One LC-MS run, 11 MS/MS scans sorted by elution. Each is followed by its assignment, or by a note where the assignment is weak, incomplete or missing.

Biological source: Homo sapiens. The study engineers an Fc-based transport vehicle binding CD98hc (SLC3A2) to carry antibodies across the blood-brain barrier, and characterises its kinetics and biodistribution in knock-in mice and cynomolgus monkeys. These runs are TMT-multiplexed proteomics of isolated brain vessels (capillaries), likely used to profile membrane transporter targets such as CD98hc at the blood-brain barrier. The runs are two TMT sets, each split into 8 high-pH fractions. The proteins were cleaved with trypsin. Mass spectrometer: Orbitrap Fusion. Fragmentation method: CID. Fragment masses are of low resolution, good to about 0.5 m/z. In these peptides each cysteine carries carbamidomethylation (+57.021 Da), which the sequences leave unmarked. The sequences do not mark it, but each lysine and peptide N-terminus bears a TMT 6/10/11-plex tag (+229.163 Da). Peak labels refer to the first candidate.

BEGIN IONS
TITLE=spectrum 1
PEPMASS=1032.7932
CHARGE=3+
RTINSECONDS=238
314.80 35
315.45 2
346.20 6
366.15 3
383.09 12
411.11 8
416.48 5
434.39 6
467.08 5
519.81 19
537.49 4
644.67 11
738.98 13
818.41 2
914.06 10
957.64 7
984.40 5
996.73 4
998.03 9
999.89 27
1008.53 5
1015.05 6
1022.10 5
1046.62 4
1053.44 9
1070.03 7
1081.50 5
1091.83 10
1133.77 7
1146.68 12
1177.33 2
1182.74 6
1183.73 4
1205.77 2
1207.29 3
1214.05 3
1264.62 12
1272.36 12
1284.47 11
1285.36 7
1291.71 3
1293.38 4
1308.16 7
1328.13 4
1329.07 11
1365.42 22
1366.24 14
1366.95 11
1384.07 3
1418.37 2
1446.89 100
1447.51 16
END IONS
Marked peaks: no ion series assigned
Putative peptide: unassigned
Neutral mass: 3095.358 Da

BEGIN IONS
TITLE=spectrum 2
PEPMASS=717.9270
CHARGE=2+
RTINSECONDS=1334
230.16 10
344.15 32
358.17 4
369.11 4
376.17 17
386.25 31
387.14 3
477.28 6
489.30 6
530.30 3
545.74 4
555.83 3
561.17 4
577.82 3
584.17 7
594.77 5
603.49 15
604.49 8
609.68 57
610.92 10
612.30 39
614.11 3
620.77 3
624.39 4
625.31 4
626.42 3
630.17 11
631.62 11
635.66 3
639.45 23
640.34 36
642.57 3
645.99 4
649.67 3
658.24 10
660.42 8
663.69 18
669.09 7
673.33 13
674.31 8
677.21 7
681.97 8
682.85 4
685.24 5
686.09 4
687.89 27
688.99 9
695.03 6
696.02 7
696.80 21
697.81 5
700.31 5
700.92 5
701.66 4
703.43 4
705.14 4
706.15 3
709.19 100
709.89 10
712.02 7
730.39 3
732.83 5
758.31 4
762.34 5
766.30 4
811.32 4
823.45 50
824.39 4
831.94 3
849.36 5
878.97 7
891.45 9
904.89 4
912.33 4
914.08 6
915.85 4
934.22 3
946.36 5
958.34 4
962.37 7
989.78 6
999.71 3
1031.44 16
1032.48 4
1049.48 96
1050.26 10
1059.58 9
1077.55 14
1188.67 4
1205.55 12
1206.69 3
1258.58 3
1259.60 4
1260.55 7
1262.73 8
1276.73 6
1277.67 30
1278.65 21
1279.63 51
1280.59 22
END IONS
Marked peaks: y1 +K = 376.17; y2 +L = 489.30; y3 +N = 603.49; y5 +GY = 823.45; y7 +PE = 1049.48; b1 +R = 386.25; b3 +PE = 612.30; b6 +GYN = 946.36; b7 +L = 1059.58; y7-18 or a7 = 1031.44; precursor-18^2 = 709.19; precursor-17^2 = 709.89; b1 iso1 = 387.14; y3 iso1 = 604.49; y5 iso1 = 824.39
Putative peptide: RPEGYNLK
Confidence: moderate, 70%
Other possibilities: none
Neutral mass: 1433.839 Da

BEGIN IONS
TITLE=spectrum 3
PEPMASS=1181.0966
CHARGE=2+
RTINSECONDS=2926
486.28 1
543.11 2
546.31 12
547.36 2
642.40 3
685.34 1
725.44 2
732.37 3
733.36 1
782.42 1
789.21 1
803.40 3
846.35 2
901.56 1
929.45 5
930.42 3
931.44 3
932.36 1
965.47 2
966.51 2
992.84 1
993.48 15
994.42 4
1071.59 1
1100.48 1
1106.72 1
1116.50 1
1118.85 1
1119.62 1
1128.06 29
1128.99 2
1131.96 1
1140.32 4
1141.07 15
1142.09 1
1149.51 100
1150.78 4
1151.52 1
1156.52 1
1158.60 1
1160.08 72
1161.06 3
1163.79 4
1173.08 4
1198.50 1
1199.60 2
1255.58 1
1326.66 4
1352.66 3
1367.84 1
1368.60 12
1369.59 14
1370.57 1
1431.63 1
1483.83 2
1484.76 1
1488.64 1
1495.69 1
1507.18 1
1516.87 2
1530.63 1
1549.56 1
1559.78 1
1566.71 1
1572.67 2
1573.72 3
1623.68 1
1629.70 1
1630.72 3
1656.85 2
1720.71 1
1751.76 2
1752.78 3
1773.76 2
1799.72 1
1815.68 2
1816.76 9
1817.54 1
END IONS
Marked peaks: no ion series assigned
Putative peptide: no reliable match
Neutral mass: 2360.179 Da

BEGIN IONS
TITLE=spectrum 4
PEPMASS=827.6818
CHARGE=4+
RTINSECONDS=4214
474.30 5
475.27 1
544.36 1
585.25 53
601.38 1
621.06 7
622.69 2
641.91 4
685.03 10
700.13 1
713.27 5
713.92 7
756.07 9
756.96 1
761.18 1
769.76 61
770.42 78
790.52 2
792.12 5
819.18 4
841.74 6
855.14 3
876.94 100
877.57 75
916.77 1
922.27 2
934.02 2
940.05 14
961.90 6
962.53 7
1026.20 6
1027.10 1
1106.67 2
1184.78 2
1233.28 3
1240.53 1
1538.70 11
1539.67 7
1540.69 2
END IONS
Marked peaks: no ion series assigned
Putative peptide: unknown
Neutral mass: 3306.698 Da

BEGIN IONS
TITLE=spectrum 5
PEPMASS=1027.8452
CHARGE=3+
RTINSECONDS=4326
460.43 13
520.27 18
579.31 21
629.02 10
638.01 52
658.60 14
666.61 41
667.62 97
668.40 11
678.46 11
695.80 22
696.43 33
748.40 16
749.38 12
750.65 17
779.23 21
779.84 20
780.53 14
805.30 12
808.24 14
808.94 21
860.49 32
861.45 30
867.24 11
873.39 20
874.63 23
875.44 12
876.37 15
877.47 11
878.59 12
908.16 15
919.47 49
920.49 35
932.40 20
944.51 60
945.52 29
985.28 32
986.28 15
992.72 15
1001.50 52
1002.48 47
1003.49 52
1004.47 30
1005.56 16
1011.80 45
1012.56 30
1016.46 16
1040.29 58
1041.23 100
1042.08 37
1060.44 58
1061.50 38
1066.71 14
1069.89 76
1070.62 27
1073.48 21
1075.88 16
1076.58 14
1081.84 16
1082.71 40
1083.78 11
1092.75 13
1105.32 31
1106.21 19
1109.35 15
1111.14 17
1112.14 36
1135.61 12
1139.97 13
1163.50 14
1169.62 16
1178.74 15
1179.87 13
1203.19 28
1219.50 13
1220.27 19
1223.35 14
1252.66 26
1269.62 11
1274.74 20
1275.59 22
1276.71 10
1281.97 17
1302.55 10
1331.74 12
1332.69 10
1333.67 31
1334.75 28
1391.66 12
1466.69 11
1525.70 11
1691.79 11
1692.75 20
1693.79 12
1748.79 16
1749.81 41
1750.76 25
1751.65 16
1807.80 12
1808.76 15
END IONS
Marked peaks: no ion series assigned
Putative peptide: unassigned
Neutral mass: 3080.514 Da

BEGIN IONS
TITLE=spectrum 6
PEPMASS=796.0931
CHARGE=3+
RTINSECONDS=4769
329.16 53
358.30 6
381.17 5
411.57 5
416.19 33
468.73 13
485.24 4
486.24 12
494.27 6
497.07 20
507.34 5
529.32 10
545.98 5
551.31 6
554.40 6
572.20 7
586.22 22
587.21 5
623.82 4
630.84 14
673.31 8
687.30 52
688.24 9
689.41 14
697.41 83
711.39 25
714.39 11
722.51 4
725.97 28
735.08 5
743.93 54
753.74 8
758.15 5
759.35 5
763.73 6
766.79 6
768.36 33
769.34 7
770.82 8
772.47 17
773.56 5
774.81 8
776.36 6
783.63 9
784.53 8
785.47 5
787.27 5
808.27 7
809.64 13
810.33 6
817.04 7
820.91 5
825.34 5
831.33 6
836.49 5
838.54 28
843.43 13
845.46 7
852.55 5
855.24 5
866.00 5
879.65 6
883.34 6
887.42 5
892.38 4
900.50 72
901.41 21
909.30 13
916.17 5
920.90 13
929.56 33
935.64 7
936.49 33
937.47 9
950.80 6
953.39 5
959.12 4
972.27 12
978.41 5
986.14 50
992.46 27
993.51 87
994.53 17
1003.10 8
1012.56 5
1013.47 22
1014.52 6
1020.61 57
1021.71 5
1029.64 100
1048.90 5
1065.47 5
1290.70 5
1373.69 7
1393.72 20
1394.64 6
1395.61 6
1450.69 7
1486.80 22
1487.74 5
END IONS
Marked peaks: no ion series assigned
Putative peptide: not identified
Neutral mass: 2385.257 Da

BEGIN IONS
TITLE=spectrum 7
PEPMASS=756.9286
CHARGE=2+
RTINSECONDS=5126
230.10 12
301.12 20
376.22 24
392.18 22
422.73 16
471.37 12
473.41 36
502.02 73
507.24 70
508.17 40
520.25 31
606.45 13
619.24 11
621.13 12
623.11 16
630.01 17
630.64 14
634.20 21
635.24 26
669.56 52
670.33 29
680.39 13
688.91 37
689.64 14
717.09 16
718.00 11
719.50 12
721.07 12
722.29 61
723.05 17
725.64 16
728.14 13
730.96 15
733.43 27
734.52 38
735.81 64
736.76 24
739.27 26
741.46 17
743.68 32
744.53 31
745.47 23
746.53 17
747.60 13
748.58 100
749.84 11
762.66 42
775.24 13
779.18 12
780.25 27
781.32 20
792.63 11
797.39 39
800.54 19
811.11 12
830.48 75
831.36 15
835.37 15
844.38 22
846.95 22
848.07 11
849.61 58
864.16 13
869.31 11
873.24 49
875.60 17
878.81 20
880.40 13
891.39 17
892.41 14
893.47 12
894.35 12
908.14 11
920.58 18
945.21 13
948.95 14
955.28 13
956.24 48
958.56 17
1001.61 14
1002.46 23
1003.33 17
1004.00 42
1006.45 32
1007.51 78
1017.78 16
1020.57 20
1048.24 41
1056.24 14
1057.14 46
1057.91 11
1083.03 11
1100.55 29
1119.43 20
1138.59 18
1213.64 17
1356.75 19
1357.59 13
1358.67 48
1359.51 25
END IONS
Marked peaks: y1 +K = 376.22; y2 +M = 507.24; y5 +TGD = 780.25; b1 +A = 301.12; b3 +LG = 471.37; b4 +Y = 634.20; b5 +V = 733.43; b7 +TG = 891.39; b8 +D = 1006.45; a4 = 606.45
Putative peptide: ALGYVTGDMK
Confidence: weak, 55%
Other possibilities: none
Neutral mass: 1511.843 Da

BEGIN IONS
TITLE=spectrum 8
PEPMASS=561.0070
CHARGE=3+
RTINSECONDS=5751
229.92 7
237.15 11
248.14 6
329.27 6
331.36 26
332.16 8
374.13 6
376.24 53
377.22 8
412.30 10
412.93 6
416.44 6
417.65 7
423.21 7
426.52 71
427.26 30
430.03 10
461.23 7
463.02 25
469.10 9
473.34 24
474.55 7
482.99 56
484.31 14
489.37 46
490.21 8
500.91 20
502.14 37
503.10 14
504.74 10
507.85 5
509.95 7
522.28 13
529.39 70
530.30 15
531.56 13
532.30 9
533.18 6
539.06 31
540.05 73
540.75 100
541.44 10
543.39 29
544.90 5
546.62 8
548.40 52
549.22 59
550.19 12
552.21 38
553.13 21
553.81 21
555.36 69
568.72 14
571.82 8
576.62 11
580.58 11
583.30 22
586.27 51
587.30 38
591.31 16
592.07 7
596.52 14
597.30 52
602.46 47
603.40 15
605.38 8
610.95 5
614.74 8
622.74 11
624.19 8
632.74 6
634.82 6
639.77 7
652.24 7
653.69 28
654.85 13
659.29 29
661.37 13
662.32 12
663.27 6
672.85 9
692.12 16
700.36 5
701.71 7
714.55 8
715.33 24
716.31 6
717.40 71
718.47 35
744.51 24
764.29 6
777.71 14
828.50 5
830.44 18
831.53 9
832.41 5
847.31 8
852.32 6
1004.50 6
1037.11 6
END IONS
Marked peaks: y1 +K = 376.24; y2 +L = 489.37; y3 +L = 602.46; y4 +D = 717.40; y5 +L = 830.44; y6^2 +H = 484.31; y7^2 +Q = 548.40; b3 +QLD = 586.27; b5^2 +QH = 426.52; b6^2 +L = 482.99; b7^2 +D = 540.75; b8^2 +L = 597.30; precursor-18^3 = 555.36; y1 iso1 = 377.22; y2 iso1 = 490.21; y3 iso1 = 603.40; y4 iso1 = 718.47; y5 iso1 = 831.53
Putative peptide: QLDQHLDLLK
Confidence: strong, 90%
Other possibilities: none
Mods: only the fixed ones
Mass error: +0.9 ppm
Share of listed intensity explained: 39%
Neutral mass: 1679.999 Da

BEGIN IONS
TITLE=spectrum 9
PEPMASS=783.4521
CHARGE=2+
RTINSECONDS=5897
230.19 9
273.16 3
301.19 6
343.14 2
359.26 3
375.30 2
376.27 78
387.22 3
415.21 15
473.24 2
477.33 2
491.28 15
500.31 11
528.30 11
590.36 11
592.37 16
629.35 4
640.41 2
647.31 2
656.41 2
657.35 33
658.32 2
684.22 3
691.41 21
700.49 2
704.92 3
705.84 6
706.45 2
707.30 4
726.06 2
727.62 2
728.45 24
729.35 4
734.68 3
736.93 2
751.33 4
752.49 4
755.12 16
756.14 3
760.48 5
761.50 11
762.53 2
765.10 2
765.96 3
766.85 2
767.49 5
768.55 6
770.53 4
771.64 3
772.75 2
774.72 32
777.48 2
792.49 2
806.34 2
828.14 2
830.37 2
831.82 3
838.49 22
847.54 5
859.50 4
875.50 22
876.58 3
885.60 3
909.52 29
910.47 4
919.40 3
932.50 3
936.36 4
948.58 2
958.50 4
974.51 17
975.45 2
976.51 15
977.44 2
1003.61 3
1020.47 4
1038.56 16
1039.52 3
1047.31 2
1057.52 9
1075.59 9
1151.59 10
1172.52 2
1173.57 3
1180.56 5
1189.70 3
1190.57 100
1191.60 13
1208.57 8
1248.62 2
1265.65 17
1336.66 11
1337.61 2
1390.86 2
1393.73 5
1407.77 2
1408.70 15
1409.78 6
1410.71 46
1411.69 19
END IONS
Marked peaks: y1 +K = 376.27; y3 +SE = 592.37; y4 +D = 707.30; y5 +V = 806.34; y7 +GL = 976.51; y9 +GF = 1180.56; b4 = 590.36; b5 +G = 647.31; b6 +L = 760.48; b7 +V = 859.50; b8 +D = 974.51; b10 +SE = 1190.57; y1-17 = 359.26; y7-18 = 958.50; b5-18 = 629.35; b10-18 = 1172.52; a3 = 415.21; precursor-18^2 = 774.72; b8 iso1 = 975.45; y7 iso1 = 977.44; b10 iso1 = 1191.60
Putative peptide: GVGFGLVDSEK
Confidence: strong, 90%
Other possibilities: ANLEAFTVDK, very weak, 5%
Different peptides fit this precursor.
Mods: only the fixed ones
Mass error: +1.9 ppm
Share of listed intensity explained: 38%
Neutral mass: 1564.890 Da

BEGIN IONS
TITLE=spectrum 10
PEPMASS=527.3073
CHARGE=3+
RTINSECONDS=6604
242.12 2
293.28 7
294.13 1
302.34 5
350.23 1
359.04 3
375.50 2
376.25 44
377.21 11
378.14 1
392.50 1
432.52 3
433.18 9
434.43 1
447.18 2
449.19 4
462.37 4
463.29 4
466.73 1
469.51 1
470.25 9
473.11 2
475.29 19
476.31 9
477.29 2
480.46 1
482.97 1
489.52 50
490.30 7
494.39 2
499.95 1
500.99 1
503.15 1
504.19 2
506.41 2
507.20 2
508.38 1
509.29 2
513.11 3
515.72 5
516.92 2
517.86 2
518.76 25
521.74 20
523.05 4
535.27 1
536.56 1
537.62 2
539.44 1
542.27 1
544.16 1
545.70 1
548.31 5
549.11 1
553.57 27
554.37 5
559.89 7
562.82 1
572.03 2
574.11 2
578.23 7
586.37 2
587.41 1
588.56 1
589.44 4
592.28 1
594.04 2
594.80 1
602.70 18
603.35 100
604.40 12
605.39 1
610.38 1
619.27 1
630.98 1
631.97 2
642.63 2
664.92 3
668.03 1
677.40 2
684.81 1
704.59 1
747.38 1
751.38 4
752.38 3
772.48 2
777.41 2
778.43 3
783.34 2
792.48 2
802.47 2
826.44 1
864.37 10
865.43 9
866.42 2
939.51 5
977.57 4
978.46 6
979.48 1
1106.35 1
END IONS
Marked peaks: y1 +K = 376.25; y2 +V = 475.29; y3 +Q = 603.35; y3^2 = 302.34; b4 = 751.38; b5 +L = 864.37; b5^2 = 433.18; b6 +L = 977.57; b6^2 = 489.52; b7^2 +Q = 553.57; b8^2 +V = 602.70; y1 iso1 = 377.21; y3 iso1 = 604.40; b4 iso1 = 752.38
Putative peptide: DYQDLLQVK
Confidence: strong, 90%
Other possibilities: none
Mods: only the fixed ones
Mass error: -1.4 ppm
Share of listed intensity explained: 56%
Neutral mass: 1578.900 Da

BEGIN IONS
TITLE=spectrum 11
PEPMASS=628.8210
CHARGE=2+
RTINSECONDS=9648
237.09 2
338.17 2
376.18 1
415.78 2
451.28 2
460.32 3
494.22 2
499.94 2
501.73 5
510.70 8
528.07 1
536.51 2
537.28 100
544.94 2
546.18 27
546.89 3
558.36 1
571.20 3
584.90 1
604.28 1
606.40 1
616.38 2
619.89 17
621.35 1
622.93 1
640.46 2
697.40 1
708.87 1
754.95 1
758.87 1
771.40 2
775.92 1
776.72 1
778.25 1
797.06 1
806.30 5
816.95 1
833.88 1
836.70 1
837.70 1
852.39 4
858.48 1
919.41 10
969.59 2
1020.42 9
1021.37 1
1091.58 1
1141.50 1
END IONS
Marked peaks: no ion series assigned
Putative peptide: unidentified
Neutral mass: 1255.627 Da